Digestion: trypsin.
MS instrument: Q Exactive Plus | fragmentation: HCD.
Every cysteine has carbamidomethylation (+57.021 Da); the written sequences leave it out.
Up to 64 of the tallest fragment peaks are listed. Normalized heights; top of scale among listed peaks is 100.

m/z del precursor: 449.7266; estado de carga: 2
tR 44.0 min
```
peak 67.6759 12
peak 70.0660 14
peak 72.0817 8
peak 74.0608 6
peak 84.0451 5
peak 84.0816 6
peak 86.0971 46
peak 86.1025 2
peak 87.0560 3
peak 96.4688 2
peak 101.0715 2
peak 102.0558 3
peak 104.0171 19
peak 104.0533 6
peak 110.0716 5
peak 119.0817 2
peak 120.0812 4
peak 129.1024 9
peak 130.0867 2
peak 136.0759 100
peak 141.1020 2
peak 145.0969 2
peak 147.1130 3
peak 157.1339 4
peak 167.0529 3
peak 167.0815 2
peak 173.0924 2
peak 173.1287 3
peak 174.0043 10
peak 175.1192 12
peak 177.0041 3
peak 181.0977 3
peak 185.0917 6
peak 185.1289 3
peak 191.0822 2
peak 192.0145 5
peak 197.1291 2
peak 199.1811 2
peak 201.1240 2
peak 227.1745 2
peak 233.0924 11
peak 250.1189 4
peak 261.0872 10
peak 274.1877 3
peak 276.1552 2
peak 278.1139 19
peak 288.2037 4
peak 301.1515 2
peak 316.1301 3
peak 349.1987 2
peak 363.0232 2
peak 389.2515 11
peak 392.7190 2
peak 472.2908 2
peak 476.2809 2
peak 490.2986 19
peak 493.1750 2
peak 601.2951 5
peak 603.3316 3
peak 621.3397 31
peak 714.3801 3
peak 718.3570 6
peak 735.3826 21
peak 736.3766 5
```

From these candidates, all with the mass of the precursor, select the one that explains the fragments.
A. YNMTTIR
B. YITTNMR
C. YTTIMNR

YNMTTIR (A). Matched b and y ions per candidate: 7 for A, 2 for B and 2 for C.

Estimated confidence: 0.99
Explained peaks: {"T immonium": 74.0608, "L/I immonium": 86.0971, "N immonium": 87.0560, "M immonium": 104.0533, "Y immonium": 136.0759, "y1": 175.1192, "a2": 250.1189, "b2-NH3": 261.0872, "b2": 278.1139, "y2": 288.2037, "y3": 389.2515, "y4-H2O": 472.2908, "y4": 490.2986, "b4-NH3": 493.1750, "y5-H2O": 603.3316, "y5": 621.3397, "y6-NH3": 718.3570, "y6": 735.3826}